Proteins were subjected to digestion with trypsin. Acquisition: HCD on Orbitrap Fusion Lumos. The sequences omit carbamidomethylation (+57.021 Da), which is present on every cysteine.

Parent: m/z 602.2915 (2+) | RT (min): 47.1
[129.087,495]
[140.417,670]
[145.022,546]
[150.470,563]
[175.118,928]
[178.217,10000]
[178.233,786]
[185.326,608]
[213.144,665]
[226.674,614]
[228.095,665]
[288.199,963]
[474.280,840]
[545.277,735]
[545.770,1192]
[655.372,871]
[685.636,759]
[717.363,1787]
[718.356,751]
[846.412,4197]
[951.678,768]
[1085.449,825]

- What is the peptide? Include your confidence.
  {"DK[+114.0429]EDQWIR": "99%"}

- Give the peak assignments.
  846.412 = y6+; 717.363 = y5+; 288.199 = y2+; 175.118 = y1+; 474.280 = y3+

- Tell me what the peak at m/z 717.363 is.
  The peak at m/z 717.363 is y5+: the last 5 residues (DQWIR), charge 1+.

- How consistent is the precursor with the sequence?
  We calculate m/z 602.2913, so the error is +0.4 ppm.

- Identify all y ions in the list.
  y1, y2, y3, y5 and y6.

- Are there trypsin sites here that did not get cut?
  No site was missed.